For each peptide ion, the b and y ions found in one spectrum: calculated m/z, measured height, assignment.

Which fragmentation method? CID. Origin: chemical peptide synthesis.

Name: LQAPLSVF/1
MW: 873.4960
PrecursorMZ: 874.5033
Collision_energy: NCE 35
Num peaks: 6
410.24 4 b4+
523.32 6 b5+
562.32 74 y5+
610.36 12 b6+
633.36 40 y6+
709.42 100 b7+

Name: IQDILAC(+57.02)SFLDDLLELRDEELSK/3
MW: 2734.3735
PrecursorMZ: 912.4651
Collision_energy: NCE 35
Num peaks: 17
357.18 9 b3+
470.26 7 b4+
583.34 3 b5+
654.38 3 b6+
730.39 2 y12++
787.90 3 y13++
814.41 2 b7+
844.44 3 y14++
876.44 1 y7+
901.44 3 b8+
961.49 16 y16++
1041.51 42 y17++
1077.03 81 y18++
1133.57 85 y19++
1190.11 19 y20++
1247.62 100 y21++
1311.65 1 y22++

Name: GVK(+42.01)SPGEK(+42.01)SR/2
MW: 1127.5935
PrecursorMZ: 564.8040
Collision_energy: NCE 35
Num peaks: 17
175.12 1 y1+
262.15 4 y2+
327.20 47 b3+
358.19 2 y6++
414.23 32 b4+
432.26 8 y3+
477.75 7 b9++
486.76 81 y8++
511.29 2 b5+
536.29 3 y9++
618.32 3 y5+
697.35 5 b7+
715.37 77 y6+
802.41 100 y7+
867.46 4 b8+
954.49 2 b9+
972.51 5 y8+

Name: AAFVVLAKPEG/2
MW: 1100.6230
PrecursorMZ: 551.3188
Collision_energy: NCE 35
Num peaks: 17
290.15 8 b3+
302.13 59 y3+
389.22 20 b4+
430.23 67 y4+
449.28 3 b9++
480.28 8 y9++
488.29 31 b5+
501.27 54 y5+
513.80 13 b10++
515.80 1 y10++
601.37 45 b6+
614.35 38 y6+
672.41 100 b7+
713.42 35 y7+
800.50 63 b8+
812.49 7 y8+
959.56 3 y9+

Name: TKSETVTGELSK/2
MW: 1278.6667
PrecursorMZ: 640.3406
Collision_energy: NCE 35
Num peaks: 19
230.15 16 b2+
234.14 3 y2+
317.18 3 b3+
347.23 5 y3+
446.22 4 b4+
476.27 2 y4+
533.29 10 y5+
547.27 3 b5+
589.82 11 y11++
634.34 15 y6+
646.34 1 b6+
733.41 12 y7+
747.39 4 b7+
834.46 18 y8+
933.45 6 b9+
963.50 16 y9+
1046.54 5 b10+
1050.53 100 y10+
1133.57 5 b11+

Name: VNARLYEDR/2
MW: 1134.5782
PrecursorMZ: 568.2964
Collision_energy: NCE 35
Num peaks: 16
175.12 34 y1+
214.12 5 b2+
285.16 2 b3+
290.15 78 y2+
291.63 8 y4++
419.19 5 y3+
426.22 2 y6++
441.26 11 b4+
461.74 9 y7++
518.76 4 y8++
554.34 4 b5+
582.25 14 y4+
695.34 25 y5+
717.40 12 b6+
846.45 100 b7+
961.47 82 b8+

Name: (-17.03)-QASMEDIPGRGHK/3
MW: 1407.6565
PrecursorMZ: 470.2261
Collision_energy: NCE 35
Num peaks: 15
183.08 1 b2+
270.11 5 b3+
277.66 1 y5++
326.19 35 y6++
382.73 28 y7++
401.15 7 b4+
440.24 60 y8++
504.76 100 y9++
530.19 5 b5+
570.28 19 y10++
613.80 7 y11++
631.78 1 b12++
645.22 6 b6+
651.37 2 y6+
758.30 3 b7+

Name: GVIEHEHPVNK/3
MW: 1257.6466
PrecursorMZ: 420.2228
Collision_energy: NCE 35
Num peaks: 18
147.11 2 y1+
157.10 5 b2+
229.14 4 y4++
261.16 2 y2+
270.18 1 b3+
360.22 1 y3+
362.19 2 y6++
399.22 5 b4+
401.70 18 b7++
430.72 9 y7++
457.28 8 y4+
495.24 16 y8++
499.76 1 b9++
536.28 3 b5+
551.79 100 y9++
556.78 4 b10++
594.34 2 y5+
802.38 2 b7+

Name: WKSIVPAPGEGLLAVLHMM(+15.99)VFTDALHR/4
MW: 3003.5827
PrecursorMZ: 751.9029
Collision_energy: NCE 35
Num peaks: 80
258.15 2 b4++
307.69 2 b5++
312.18 5 y2+
315.18 7 b2+
356.21 4 b6++
369.19 3 y9+++
402.21 3 b3+
412.87 2 y10+++
425.26 6 y3+
430.22 4 y7++
440.26 2 b8++
458.55 3 y11+++
468.77 3 b9++
479.76 4 y8++
496.30 12 y4+
515.30 6 b4+
529.27 2 y13+++
533.29 3 b10++
553.28 6 y9++
561.80 5 b11++
590.34 6 b17+++
611.33 12 y5+
614.37 20 b5+
618.34 10 b12++
628.34 4 y16+++
634.02 5 b18+++
647.35 7 y17+++
674.88 10 b13++
683.03 10 b19+++
687.33 23 y11++
690.36 15 y18+++
709.37 11 y19+++
710.40 10 b14++
711.42 10 b6+
712.37 18 y6+
716.06 8 b20+++
741.72 100 y20+++
743.87 17 y12++
759.94 2 b15++
765.08 11 b21+++
782.46 23 b7+
793.40 23 y13++
797.75 91 y22+++
798.76 17 b22+++
816.48 10 b16++
828.92 42 y14++
830.77 51 y23+++
837.10 7 b23+++
859.44 26 y7+
860.78 15 b24+++
868.47 8 y24+++
879.51 5 b8+
885.01 9 b17++
885.46 42 y15++
897.48 18 y25+++
898.48 12 b25+++
936.53 9 b9+
940.18 17 y26+++
942.01 15 y16++
944.16 12 b26+++
950.53 10 b18++
958.51 21 y8+
970.52 27 y17++
1024.05 12 b19++
1035.04 8 y18++
1063.55 13 y19++
1065.57 3 b10+
1073.58 16 b20++
1105.55 3 y9+
1112.07 31 y20++
1122.59 2 b11+
1147.12 3 b21++
1147.59 8 y21++
1196.12 42 y22++
1197.64 35 b22++
1235.68 3 b12+
1236.59 3 y10+
1245.65 3 y23++
1290.67 1 b24++
1347.21 2 b25++

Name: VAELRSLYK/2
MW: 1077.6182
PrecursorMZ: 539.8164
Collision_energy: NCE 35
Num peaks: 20
171.11 15 b2+
285.17 1 b5++
300.16 7 b3+
310.18 25 y2+
385.23 3 b7++
390.24 24 y6++
413.24 1 b4+
423.26 2 y3+
454.76 50 y7++
466.76 2 b8++
490.28 70 y8++
510.29 15 y4+
569.34 11 b5+
656.37 7 b6+
666.39 11 y5+
769.46 66 b7+
779.48 33 y6+
908.52 48 y7+
932.52 100 b8+
979.56 11 y8+